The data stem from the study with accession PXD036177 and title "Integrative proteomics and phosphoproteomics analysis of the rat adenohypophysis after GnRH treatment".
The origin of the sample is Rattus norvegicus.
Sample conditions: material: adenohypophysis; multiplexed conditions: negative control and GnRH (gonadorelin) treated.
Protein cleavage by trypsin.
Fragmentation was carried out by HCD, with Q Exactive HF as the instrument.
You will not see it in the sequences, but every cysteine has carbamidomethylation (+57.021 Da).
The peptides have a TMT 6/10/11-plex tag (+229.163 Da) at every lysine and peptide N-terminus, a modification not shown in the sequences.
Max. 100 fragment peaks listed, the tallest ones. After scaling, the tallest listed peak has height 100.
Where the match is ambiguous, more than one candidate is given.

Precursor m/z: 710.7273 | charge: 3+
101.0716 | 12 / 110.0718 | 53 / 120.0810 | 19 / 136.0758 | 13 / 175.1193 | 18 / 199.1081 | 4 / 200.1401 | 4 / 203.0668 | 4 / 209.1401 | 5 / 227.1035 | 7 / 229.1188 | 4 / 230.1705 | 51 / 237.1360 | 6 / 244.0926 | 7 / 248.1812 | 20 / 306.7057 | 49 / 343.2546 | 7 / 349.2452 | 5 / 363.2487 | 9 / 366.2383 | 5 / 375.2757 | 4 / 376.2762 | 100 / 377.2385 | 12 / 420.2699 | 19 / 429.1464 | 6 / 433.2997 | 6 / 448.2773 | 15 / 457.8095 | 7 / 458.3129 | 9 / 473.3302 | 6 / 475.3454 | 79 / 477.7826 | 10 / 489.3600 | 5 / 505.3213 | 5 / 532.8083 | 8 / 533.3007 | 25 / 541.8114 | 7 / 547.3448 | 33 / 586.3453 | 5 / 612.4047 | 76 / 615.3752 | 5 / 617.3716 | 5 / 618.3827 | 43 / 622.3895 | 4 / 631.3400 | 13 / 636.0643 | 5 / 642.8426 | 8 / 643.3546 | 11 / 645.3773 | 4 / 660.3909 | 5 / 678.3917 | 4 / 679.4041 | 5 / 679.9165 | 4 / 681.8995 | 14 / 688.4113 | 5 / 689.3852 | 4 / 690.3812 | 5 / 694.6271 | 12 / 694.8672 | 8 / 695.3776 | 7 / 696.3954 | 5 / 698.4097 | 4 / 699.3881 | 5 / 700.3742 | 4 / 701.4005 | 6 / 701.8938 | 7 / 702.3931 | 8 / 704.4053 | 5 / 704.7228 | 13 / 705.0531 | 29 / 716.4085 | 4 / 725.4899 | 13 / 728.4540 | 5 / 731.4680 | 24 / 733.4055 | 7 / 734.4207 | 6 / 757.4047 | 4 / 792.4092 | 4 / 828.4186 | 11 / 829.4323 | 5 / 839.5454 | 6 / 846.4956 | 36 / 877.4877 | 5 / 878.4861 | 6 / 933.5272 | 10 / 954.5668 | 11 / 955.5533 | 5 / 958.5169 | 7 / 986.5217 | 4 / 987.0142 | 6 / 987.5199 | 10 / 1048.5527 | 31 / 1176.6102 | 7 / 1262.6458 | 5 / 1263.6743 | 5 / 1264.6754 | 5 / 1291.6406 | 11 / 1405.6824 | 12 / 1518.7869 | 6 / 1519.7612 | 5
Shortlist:
1. FAVALDSDQN[Deamidated]NIHVK, 0.95
Mods: deamidation on N10; Formula: C89[13C]8H154N22[15N]2O29; Monoisotopic mass: 2129.1523 Da; Matched intensity: 68%; Cleavages seen: 14 of 14; From protein: Transcription elongation factor SPT5 (Supt5h, A0A8I5ZR84); Protein positions: 582-596; Organism: Rattus norvegicus
Ions assigned:
m/z 376.2762: y1
m/z 475.3454: y2
m/z 612.4047: y3
m/z 110.0718: imm H
m/z 230.1705: cleaved tag
m/z 306.7057: y3²⁺
m/z 618.3827: b4
m/z 846.4956: b6
m/z 547.3448: b3
m/z 1048.5527: b8
m/z 705.0531: prec-NH3³⁺
m/z 533.3007: y7-NH3²⁺
m/z 731.4680: b5
m/z 120.0810: imm F
m/z 420.2699: y5²⁺
m/z 448.2773: b2
m/z 725.4899: y4
m/z 704.7228: prec-H2O³⁺
m/z 1405.6824: b11
m/z 377.2385: b1
m/z 101.0716: imm Q
m/z 954.5668: y6
m/z 1291.6406: b10
m/z 828.4186: b13²⁺
m/z 477.7826: y6²⁺
m/z 933.5272: b7
m/z 363.2487: y4²⁺
m/z 642.8426: y9²⁺
m/z 244.0926: int. DQ
m/z 1176.6102: b9
m/z 541.8114: y7²⁺
m/z 237.1360: int. HV
m/z 209.1401: int. HV-CO
m/z 349.2452: a1
m/z 229.1188: int. LD
m/z 203.0668: int. DS
m/z 792.4092: y12²⁺